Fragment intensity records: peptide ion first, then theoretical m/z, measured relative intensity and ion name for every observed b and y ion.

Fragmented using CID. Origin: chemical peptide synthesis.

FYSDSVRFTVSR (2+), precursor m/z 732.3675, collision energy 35
262.151: 2 "y2"
311.139: 4 "b2"
361.219: 3 "y3"
383.222: 1 "y6^2"
398.171: 2 "b3"
432.756: 4 "y7^2"
462.267: 7 "y4"
476.272: 100 "y8^2"
513.198: 1 "b4"
533.786: 6 "y9^2"
577.302: 7 "y10^2"
609.336: 21 "y5"
658.833: 7 "y11^2"
699.298: 2 "b6"
855.400: 7 "b7"
1002.468: 2 "b8"
1103.516: 4 "b9"
1202.584: 7 "b10"
1289.616: 11 "b11"

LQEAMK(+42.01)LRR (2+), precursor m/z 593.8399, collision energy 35
175.119: 13 "y1"
242.150: 23 "b2"
307.708: 1 "y4^2"
331.220: 4 "y2"
371.193: 10 "b3"
372.191: 2 "b6^2"
373.229: 4 "y5^2"
408.747: 100 "y6^2"
428.733: 6 "b7^2"
442.230: 6 "b4"
444.304: 5 "y3"
473.269: 29 "y7^2"
537.298: 18 "y8^2"
573.270: 18 "b5"
614.410: 4 "y4"
743.376: 3 "b6"
745.450: 4 "y5"
816.487: 7 "y6"
856.460: 3 "b7"
945.530: 12 "y7"
1012.561: 59 "b8"

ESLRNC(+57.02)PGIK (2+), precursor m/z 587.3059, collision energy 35
260.197: 4 "y2"
300.659: 2 "b5^2"
317.218: 3 "y3"
380.674: 1 "b6^2"
414.271: 35 "y4"
422.727: 2 "y7^2"
429.200: 2 "b7^2"
457.711: 11 "b8^2"
479.269: 5 "y8^2"
486.267: 7 "b4"
514.253: 12 "b9^2"
522.785: 100 "y9^2"
574.302: 8 "y5"
600.310: 5 "b5"
688.345: 11 "y6"
760.341: 28 "b6"
844.446: 4 "y7"
857.393: 2 "b7"
914.415: 30 "b8"
957.530: 2 "y8"
1027.499: 57 "b9"
1044.562: 2 "y9"

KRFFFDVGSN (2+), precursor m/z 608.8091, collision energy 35
220.093: 7 "y2"
277.114: 8 "y3"
285.203: 2 "b2"
376.183: 27 "y4"
421.221: 6 "b6^2"
432.272: 2 "b3"
470.756: 16 "b7^2"
491.210: 5 "y5"
499.266: 5 "b8^2"
542.782: 34 "b9^2"
579.340: 9 "b4"
638.278: 3 "y6"
726.409: 16 "b5"
785.346: 1 "y7"
841.436: 100 "b6"
932.415: 2 "y8"
940.504: 34 "b7"
997.525: 12 "b8"
1084.557: 5 "b9"
1088.516: 4 "y9"

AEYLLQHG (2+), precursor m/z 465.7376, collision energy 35
201.087: 52 "b2"
213.098: 6 "y2"
227.624: 8 "y4^2"
341.157: 20 "y3"
364.150: 33 "b3"
365.698: 25 "y6^2"
428.222: 18 "b7^2"
430.219: 21 "y7^2"
454.241: 53 "y4"
477.234: 17 "b4"
567.325: 33 "y5"
590.318: 19 "b5"
718.377: 5 "b6"
730.388: 100 "y6"

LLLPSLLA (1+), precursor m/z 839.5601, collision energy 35
340.259: 3 "b3"
500.308: 100 "y5"
524.344: 19 "b5"
613.392: 31 "y6"
637.428: 95 "b6"
750.512: 99 "b7"

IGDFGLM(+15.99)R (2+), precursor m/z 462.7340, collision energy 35
171.113: 20 "b2"
175.119: 8 "y1"
286.140: 47 "b3"
320.168: 8 "y5^2"
322.154: 21 "y2"
377.681: 16 "y6^2"
406.192: 16 "y7^2"
433.208: 24 "b4"
435.238: 27 "y3"
490.230: 10 "b5"
492.260: 100 "y4"
603.314: 8 "b6"
639.328: 63 "y5"
750.349: 7 "b7"
754.355: 68 "y6"
811.377: 84 "y7"

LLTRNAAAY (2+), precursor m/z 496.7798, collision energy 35
182.081: 61 "y1"
227.175: 7 "b2"
253.118: 36 "y2"
324.155: 5 "y3"
328.223: 5 "b3"
370.724: 7 "b7^2"
383.696: 9 "y7^2"
395.193: 5 "y4"
406.243: 36 "b8^2"
440.238: 5 "y8^2"
484.324: 11 "b4"
598.367: 5 "b5"
665.337: 2 "y6"
669.404: 14 "b6"
740.441: 64 "b7"
766.384: 27 "y7"
811.478: 100 "b8"

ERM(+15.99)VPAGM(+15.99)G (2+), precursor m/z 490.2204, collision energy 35
223.075: 6 "y2"
280.096: 12 "y3"
286.151: 2 "b2"
351.133: 4 "y4"
433.186: 2 "b3"
448.186: 100 "y5"
452.704: 89 "b8^2"
532.255: 67 "b4"
547.254: 1 "y6"
629.308: 3 "b5"
700.345: 13 "b6"
757.366: 7 "b7"

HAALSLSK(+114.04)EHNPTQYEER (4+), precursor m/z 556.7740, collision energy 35
175.119: 3 "y1"
209.103: 8 "b2"
240.632: 4 "b5^2"
280.140: 4 "b3"
297.174: 3 "b6^2"
298.637: 9 "y4^2"
304.162: 29 "y2"
340.690: 11 "b7^2"
351.189: 1 "b9^3"
362.667: 4 "y5^2"
393.224: 10 "b4"
396.876: 6 "b10^3"
413.190: 2 "y6^2"
433.204: 27 "y3"
434.890: 24 "b11^3"
461.759: 29 "b8^2"
467.241: 7 "b12^3"
480.257: 52 "b5"
500.923: 93 "b13^3"
515.574: 12 "y11^3"
518.738: 22 "y8^2"
526.280: 10 "b9^2"
543.609: 54 "b14^3"
544.585: 34 "y12^3"
582.280: 8 "y13^3"
587.268: 9 "y9^2"
593.341: 37 "b6"
594.810: 27 "b10^2"
596.267: 97 "y4"
597.964: 19 "b15^3"
611.290: 5 "y14^3"
640.978: 24 "b16^3"
648.985: 4 "y15^3"
651.831: 48 "b11^2"
672.664: 5 "y16^3"
680.373: 14 "b7"
683.992: 8 "b17^3"
696.343: 9 "y17^3"
700.357: 5 "b12^2"
724.326: 100 "y5"
750.881: 13 "b13^2"
772.858: 14 "y11^2"
814.911: 11 "b14^2"
816.374: 65 "y12^2"
825.374: 6 "y6"
872.916: 5 "y13^2"
916.432: 3 "y14^2"
922.510: 11 "b8"
1036.469: 2 "y8"

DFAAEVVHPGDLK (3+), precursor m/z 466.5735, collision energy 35
260.197: 4 "y2"
263.103: 13 "b2"
334.140: 5 "b3"
383.216: 2 "y7^2"
405.177: 2 "b4"
432.751: 3 "y8^2"
497.272: 9 "y9^2"
532.790: 21 "y10^2"
568.309: 100 "y11^2"